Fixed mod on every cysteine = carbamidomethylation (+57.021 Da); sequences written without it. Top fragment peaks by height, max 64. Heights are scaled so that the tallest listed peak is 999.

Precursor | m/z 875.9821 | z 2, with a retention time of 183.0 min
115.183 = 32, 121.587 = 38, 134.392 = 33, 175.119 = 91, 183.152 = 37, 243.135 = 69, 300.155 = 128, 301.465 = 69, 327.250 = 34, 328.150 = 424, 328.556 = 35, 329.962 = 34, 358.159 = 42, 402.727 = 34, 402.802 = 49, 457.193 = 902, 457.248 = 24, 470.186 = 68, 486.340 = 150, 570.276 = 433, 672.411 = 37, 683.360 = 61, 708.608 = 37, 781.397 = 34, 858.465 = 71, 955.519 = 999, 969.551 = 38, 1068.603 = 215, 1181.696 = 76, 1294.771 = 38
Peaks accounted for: {"y1 +R": 175.119, "y4 +VLV": 486.340, "y8": 858.465, "y9 +P": 955.519, "y10 +L": 1068.603, "y11 +L": 1181.696, "y12 +L": 1294.771, "b3 +(+42.01)-GDL": 328.150, "b4 +E": 457.193, "b5 +L": 570.276, "b6 +L": 683.360, "a3": 300.155, "int LE": 243.135, "int DLE": 358.159, "int PGEAD": 470.186}
Match: (+42.01)-GDLELLLPGEADVLVR (0.99)
Chemical formula: C78H131N19O26; Explained intensity: 87%; Source protein: Zinc finger MYND domain-containing protein 10 (ZMYND10, A0A8D0KFS8); Location: 2-17; Precursor neutral mass: 1749.950 Da; Order not shown by the fragments: G1-L3, G9-D12, V13-V15

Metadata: Taxon: Sus scrofa domesticus. The enzyme used for digestion was trypsin. MS/MS on Q Exactive HF, fragmentation by HCD.